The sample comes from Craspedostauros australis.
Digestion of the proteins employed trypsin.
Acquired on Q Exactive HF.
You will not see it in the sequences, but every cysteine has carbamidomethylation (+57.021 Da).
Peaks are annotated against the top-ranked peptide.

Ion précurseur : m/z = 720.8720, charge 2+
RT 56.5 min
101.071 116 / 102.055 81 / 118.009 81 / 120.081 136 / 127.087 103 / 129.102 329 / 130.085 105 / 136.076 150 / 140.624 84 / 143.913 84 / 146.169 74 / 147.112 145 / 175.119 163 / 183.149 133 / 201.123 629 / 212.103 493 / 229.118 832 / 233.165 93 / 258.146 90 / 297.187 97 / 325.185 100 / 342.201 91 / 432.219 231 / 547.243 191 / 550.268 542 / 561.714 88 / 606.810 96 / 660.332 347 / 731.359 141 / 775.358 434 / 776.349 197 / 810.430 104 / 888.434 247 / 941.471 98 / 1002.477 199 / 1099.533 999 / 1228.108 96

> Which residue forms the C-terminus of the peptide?
Arginine (R).

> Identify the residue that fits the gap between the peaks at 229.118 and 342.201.
That is a gap of 113.083, so it matches leucine or isoleucine (L/I) (residue mass 113.084).

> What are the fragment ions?
102.055 imm. E; 175.119 y1; 201.123 a2; 212.103 int(PN); 229.118 b2; 325.185 int(LPN); 342.201 b3; 432.219 y4; 547.243 y5; 550.268 y10^2; 606.810 y11^2; 660.332 y6; 775.358 y7; 888.434 y8; 1002.477 y9; 1099.533 y10

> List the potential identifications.
1. DLLPNIDIDAGER, probability 0.99

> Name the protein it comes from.
C2 domain-containing protein (CAUS1442_LOCUS1146, A0A7R9WM40), residues 348 to 360.

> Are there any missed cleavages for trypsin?
Zero.